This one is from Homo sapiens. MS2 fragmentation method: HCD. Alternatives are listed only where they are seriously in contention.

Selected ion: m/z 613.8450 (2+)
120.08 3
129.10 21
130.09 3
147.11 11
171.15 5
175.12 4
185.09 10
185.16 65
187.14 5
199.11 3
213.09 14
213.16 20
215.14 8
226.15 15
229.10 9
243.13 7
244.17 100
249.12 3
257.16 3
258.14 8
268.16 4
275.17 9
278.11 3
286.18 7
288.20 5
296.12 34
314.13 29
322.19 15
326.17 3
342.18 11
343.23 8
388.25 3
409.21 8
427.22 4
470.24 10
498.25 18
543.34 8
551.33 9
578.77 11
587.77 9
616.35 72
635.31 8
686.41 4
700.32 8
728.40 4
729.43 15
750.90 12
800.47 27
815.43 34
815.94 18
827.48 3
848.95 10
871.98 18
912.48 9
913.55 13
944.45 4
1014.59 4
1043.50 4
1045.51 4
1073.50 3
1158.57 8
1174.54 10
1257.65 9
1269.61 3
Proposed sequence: DPTLAIPMIQK - 0.99
PTMs: none
Chemical formula: C55H95N13O16S
Calculated monoisotopic mass: 1225.6740 Da
Mass error: +1.1 ppm
Share of listed intensity explained: 41%
Bond coverage: 8 of 10
Protein match: G-patch domain and KOW motifs-containing protein (GPKOW, Q92917)
Position in protein: 125-135
Precursor neutral mass: 1225.675 Da
Order not shown by the fragments: D1-P2, P7-M8
Marked peaks: 616.35 -> y5+; 296.12 -> b3-H2O+; 314.13 -> b3+; 800.47 -> y7+; 129.10 -> y1-H2O+; 498.25 -> b5+; 729.43 -> y6+; 213.09 -> b2+; 913.55 -> y8+; 342.18 -> IPM internal; 147.11 -> y1+; 470.24 -> PMIQ internal; 185.09 -> a2+; 275.17 -> y2+; 409.21 -> b4-H2O+; 258.14 -> y2-NH3+; 286.18 -> TLA internal; 1014.59 -> y9+; 268.16 -> TLA-H2O internal; 427.22 -> b4+; 257.16 -> y2-H2O+; 130.09 -> y1-NH3+; 388.25 -> y3+